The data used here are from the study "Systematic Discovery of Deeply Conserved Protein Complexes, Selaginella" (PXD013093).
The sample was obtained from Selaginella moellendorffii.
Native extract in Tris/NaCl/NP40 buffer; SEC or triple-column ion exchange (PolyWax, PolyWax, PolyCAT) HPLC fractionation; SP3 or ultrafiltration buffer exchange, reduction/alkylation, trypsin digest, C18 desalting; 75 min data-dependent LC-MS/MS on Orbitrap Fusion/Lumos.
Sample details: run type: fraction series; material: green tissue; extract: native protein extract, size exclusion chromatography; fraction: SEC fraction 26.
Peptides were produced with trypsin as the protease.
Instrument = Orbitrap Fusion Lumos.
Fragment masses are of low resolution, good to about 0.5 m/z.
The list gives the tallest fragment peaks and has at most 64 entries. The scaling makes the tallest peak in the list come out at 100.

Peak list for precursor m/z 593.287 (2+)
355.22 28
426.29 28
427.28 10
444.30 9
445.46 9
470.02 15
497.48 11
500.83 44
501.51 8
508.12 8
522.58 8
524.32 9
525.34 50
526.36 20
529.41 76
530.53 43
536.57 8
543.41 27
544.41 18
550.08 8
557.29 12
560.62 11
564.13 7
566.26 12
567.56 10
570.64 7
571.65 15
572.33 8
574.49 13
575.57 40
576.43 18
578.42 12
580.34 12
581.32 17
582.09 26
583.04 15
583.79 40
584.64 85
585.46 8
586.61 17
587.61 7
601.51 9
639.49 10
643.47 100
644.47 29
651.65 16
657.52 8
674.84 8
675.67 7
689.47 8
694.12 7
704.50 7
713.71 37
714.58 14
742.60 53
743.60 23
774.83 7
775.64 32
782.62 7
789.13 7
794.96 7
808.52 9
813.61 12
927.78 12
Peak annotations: 355.22 is b3-H2O+, 426.29 is b4-H2O+, 444.30 is b4+, 525.34 is b5-H2O+, 529.41 is y4+, 543.41 is b5+, 584.64 is parent-H2O++, 639.49 is b6-H2O+, 643.47 is y5+, 644.47 is y5+ isotope, 657.52 is b6+, 742.60 is y6+, 743.60 is y6+ isotope, 808.52 is b8-NH3+, 813.61 is y7+, 927.78 is y8+
Best match: EENAVNPAWR [very high, 99%]
PTMs: none
Molecular formula: C51H76N16O17
Theoretical neutral mass: 1184.5574 Da
Intensity explained: 44%
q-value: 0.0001
Neutral mass: 1184.559 Da
Order not fixed by the main ion series: P7-R10